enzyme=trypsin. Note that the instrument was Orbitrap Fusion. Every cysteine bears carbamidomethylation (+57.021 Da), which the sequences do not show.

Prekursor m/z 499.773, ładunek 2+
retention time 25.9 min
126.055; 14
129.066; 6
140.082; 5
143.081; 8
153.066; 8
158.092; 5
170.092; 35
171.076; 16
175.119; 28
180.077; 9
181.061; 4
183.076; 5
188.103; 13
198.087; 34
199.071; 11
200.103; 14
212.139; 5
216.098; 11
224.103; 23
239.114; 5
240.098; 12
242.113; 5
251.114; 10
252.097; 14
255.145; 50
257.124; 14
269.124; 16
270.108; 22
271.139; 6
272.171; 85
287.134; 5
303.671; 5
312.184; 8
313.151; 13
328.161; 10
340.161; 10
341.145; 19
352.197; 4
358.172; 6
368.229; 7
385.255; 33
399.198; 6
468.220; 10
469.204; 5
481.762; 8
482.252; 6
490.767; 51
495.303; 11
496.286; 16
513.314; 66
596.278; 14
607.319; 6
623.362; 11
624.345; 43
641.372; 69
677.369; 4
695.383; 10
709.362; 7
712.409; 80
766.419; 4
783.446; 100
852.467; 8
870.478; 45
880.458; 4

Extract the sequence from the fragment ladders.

The precursor has m/z 499.773 and charge 2+, which gives a neutral mass of 997.531 Da.

Stepping through the y ions from the C-terminus, beginning from water plus a proton (19.018):
y1 175.119: +156.101 = R
y2 272.171: +97.052 = P
y3 385.255: +113.084 = L/I
y4 513.314: +128.059 = Q
y5 641.372: +128.058 = Q
y6 712.409: +71.037 = A
y7 783.446: +71.037 = A
y8 870.478: +87.032 = S
Final y -> MH+: 128.06 = Q

The b ions, taken from the N-terminus, build up from a proton (1.007):
b2 216.098: +215.091 = a gap, perhaps N + T, or Q + S
b3 287.134: +71.036 = A
b4 358.172: +71.038 = A

We match the spectrum to QSAAQQLPR, calculated mass 997.530 Da. The steps do not tell L from I, so the letters chosen there are not shown by the ladders.

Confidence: confident
Identified fragments: 783.446 is y7, 272.171 is y2, 712.409 is y6, 641.372 is y5, 513.314 is y4, 490.767 is prec-H2O++, 255.145 is y2-NH3, 870.478 is y8, 624.345 is y5-NH3, 198.087 is b2-H2O, 385.255 is y3, 175.119 is y1, 270.108 is b3-NH3, 341.145 is b4-NH3, 269.124 is b3-H2O, 496.286 is y4-NH3, 596.278 is b6-H2O, 257.124 is internal QQ, 200.103 is internal AQ, 188.103 is a2, 495.303 is y4-H2O, 216.098 is b2, 199.071 is b2-NH3, 695.383 is y6-NH3, 328.161 is internal AQQ, 468.220 is b5-H2O, 340.161 is b4-H2O, 852.467 is y8-H2O, 143.081 is internal AA, 368.229 is y3-NH3, 709.362 is b7-H2O, 271.139 is internal AAQ, 358.172 is b4, 399.198 is internal AAQQ, 287.134 is b3, 469.204 is b5-NH3, 158.092 is y1-NH3, 766.419 is y7-NH3